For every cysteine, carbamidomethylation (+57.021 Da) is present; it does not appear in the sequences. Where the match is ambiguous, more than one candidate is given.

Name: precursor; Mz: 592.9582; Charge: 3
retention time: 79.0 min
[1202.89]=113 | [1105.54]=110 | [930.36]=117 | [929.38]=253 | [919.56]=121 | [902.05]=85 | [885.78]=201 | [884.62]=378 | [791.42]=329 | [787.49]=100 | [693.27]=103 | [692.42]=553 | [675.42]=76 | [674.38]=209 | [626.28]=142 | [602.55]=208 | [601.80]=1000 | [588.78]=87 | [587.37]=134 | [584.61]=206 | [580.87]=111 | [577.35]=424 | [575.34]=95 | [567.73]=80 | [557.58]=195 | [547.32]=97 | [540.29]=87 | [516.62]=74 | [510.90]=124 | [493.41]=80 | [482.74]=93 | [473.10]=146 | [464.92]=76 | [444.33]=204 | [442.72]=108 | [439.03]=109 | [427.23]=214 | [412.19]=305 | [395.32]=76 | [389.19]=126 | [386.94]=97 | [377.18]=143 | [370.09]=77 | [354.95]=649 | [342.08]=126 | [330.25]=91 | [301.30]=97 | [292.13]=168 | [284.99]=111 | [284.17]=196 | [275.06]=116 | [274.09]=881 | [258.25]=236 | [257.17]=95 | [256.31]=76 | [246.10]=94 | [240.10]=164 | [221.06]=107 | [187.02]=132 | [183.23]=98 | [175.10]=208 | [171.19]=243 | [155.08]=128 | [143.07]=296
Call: GLSFGIPGEQVDGMDVR
Estimated probability: 99%
Modified residues: none
Chemical formula: C76H121N21O26S
Mass error: +0.9 ppm
Share of listed intensity explained: 42%
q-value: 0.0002
Protein's organism: Methylorubrum extorquens
Precursor neutral mass: 1775.853 Da
Ions assigned:
[1202.89]=113 "n/a" | [1105.54]=110 "y10" | [930.36]=117 "n/a" | [929.38]=253 "n/a" | [919.56]=121 "y8" | [902.05]=85 "n/a" | [885.78]=201 "n/a" | [884.62]=378 "n/a" | [791.42]=329 "y7" | [787.49]=100 "n/a" | [693.27]=103 "y6 iso1" | [692.42]=553 "y6" | [675.42]=76 "n/a" | [674.38]=209 "y6-18" | [626.28]=142 "n/a" | [602.55]=208 "n/a" | [601.80]=1000 "y11^2" | [588.78]=87 "n/a" | [587.37]=134 "p-18^3" | [584.61]=206 "n/a" | [580.87]=111 "n/a" | [577.35]=424 "y5" | [575.34]=95 "b6" | [567.73]=80 "n/a" | [557.58]=195 "n/a" | [547.32]=97 "n/a" | [540.29]=87 "n/a" | [516.62]=74 "n/a" | [510.90]=124 "n/a" | [493.41]=80 "n/a" | [482.74]=93 "n/a" | [473.10]=146 "n/a" | [464.92]=76 "n/a" | [444.33]=204 "b5-18" | [442.72]=108 "n/a" | [439.03]=109 "n/a" | [427.23]=214 "n/a" | [412.19]=305 "n/a" | [395.32]=76 "n/a" | [389.19]=126 "y3" | [386.94]=97 "n/a" | [377.18]=143 "n/a" | [370.09]=77 "n/a" | [354.95]=649 "n/a" | [342.08]=126 "n/a" | [330.25]=91 "n/a" | [301.30]=97 "n/a" | [292.13]=168 "n/a" | [284.99]=111 "n/a" | [284.17]=196 "n/a" | [275.06]=116 "n/a" | [274.09]=881 "y2" | [258.25]=236 "b3" | [257.17]=95 "n/a" | [256.31]=76 "y2-18" | [246.10]=94 "n/a" | [240.10]=164 "n/a" | [221.06]=107 "n/a" | [187.02]=132 "n/a" | [183.23]=98 "n/a" | [175.10]=208 "y1" | [171.19]=243 "b2" | [155.08]=128 "n/a" | [143.07]=296 "n/a"

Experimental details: The sample under study is from Methylorubrum extorquens PA1. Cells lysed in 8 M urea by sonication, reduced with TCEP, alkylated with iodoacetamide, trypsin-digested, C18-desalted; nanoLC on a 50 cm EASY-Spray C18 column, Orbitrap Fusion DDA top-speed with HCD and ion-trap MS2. The sample: strain: PA1; material: bacterial cells; setting: in planta (Arabidopsis thaliana phyllosphere). Protease for the digest: trypsin. Peptides were fragmented with HCD and the spectra were recorded on Orbitrap Fusion. Fragment masses are of low resolution, good to about 0.5 m/z.